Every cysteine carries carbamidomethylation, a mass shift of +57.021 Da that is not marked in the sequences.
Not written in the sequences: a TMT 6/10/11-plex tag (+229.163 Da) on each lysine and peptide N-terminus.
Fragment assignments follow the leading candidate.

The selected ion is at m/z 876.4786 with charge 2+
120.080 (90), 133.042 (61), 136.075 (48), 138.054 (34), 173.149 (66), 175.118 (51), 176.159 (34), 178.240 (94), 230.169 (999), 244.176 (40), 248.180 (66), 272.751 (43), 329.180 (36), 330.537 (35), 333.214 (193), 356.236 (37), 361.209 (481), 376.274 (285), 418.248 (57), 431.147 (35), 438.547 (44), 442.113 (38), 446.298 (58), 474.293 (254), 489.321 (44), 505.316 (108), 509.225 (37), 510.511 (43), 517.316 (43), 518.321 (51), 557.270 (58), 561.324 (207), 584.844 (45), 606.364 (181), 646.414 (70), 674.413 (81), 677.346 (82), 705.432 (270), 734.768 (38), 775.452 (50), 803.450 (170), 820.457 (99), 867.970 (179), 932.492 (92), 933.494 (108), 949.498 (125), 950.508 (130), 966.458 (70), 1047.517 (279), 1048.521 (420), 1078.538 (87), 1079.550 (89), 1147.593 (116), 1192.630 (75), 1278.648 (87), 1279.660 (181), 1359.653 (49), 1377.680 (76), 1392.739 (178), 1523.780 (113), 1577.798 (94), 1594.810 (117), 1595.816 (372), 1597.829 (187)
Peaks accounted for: y1 +K at 376.274; y2 +E at 505.316; y3 +T at 606.364; y4 +V at 705.432; y5 +D at 820.457; y6 +E at 949.498; y7 +E at 1078.538; y9 +SL at 1278.648; b1 +M at 361.209; b2 +L at 474.293; b3 +S at 561.324; b4 +L at 674.413; b5 +E at 803.450; b6 +E at 932.492; b7 +D at 1047.517; a1 at 333.214; a2 at 446.298; a4 at 646.414; a5 at 775.452; parent-NH3++ at 867.970; cleaved tag at 230.169; b6 iso1 at 933.494; y6 iso1 at 950.508; y7 iso1 at 1079.550
Peptide call: MLSLEEDVTEK
Match confidence: high
Formula: C70[13C]8H132N14[15N]2O26S
Calculated monoisotopic mass: 1750.9428 Da
Precursor error: -0.1 ppm
Explained intensity: 58%
Bonds covered: 10 of 10
Protein's organism: Felis catus
Order not shown by the fragments: none

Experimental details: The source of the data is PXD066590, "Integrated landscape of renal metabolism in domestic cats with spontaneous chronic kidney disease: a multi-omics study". The sample comes from Felis catus. Sample details: material: kidney cortex. The protease used was trypsin. Which instrument? Orbitrap Fusion Lumos.